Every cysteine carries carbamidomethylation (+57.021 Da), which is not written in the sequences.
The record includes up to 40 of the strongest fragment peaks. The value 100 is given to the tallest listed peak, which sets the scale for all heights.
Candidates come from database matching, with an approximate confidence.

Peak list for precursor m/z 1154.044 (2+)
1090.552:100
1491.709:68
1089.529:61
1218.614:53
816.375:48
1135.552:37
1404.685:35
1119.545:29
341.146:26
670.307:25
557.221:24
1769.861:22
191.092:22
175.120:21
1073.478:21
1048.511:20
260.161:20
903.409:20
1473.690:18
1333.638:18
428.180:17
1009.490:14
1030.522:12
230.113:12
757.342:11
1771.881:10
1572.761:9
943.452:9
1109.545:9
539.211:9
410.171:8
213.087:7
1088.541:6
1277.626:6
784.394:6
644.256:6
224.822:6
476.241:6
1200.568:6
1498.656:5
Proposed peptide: KNIEGGGQTYAVDASPDQSEIQ
Est. probability: 0.90
Modified residues: none
Chemical formula: C96H151N27O39
Bonds covered: 9 of 21
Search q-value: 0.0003
Source protein: SLATT domain-containing protein (SRIMR7_00010, A0ABY3YRN6)
Neutral mass: 2306.073 Da
Annotation:
ion	m/z
y2	260.161
int. PDQ	341.146
int. SPDQ	428.180
y4	476.241
int. PDQSE	557.221
int. PDQSEI	670.307
b8	784.394
y7	816.375
y8	903.409
b10	1048.511
b11	1119.545
b12	1218.614
b13	1333.638
b14	1404.685
b15-H2O	1473.690
b15	1491.709

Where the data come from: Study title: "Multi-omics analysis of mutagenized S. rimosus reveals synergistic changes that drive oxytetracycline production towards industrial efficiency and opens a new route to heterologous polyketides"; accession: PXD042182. Material from Streptomyces rimosus subsp. rimosus was analysed. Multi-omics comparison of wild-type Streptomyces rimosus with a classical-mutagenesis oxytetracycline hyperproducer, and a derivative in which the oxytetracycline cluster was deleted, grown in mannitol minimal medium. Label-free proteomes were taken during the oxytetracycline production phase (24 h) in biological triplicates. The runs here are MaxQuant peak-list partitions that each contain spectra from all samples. Experimental condition: material: cells. Enzyme used for proteolysis: trypsin. Instrument of acquisition: Q Exactive HF. Note that fragments of known charge are reported as if singly charged.